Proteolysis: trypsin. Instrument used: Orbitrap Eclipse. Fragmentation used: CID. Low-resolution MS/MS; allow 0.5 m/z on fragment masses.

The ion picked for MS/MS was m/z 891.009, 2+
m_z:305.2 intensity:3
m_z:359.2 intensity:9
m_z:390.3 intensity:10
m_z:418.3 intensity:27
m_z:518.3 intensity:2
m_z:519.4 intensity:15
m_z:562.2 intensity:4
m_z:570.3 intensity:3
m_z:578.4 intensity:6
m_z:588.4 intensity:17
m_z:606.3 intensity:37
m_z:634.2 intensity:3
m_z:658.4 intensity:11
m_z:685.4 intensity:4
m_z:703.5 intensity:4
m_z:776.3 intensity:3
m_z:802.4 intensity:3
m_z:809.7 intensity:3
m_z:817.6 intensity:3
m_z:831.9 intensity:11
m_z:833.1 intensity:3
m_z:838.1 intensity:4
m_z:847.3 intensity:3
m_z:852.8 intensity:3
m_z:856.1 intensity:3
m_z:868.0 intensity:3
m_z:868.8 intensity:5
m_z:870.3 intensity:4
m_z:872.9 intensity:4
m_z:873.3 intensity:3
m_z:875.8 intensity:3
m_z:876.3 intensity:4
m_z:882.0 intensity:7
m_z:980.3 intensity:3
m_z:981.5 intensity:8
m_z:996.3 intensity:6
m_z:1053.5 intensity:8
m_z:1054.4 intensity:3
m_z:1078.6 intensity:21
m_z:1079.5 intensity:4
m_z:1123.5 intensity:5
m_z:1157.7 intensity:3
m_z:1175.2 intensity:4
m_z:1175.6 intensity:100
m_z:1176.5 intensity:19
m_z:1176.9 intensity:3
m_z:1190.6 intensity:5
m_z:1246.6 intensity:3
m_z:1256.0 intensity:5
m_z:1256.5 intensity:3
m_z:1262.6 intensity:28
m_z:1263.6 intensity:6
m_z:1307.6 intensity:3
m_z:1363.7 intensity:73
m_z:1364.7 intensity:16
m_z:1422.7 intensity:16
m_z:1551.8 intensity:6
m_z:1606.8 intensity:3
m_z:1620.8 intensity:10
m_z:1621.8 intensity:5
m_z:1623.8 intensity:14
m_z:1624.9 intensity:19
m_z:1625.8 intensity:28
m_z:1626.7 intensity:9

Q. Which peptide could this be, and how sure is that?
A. {"[TMTpro]-ITSPPPPEALDALR": "99%"}

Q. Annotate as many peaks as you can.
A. 359.2 -> y3 | 390.3 -> a1 | 418.3 -> b1 | 519.4 -> b2 | 570.3 -> y5-NH3 | 578.4 -> a3 | 588.4 -> y11^2 or b3-H2O | 606.3 -> b3 | 658.4 -> y6 | 685.4 -> b4-H2O | 703.5 -> b4 | 882.0 -> prec-H2O^2 | 981.5 -> y9 | 1078.6 -> y10 | 1079.5 -> y10 M+1 | 1123.5 -> b8 | 1157.7 -> y11-H2O | 1175.6 -> y11 | 1176.5 -> y11 M+1 | 1262.6 -> y12 | 1263.6 -> y12 M+1 | 1307.6 -> b10 | 1363.7 -> y13 | 1364.7 -> y13 M+1 | 1422.7 -> b11 | 1606.8 -> b13

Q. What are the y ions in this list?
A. y3, y6, y9, y10, y11, y12 and y13.

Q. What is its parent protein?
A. Transcriptional regulator, AraC family (KY5_2932, A0A291Q826), residues 100 to 113.

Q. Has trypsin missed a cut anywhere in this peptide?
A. Count: 0.

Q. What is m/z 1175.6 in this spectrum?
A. m/z 1175.6 is assigned as y11, that is, the last 11 residues (PPPPEALDALR), charge 1+.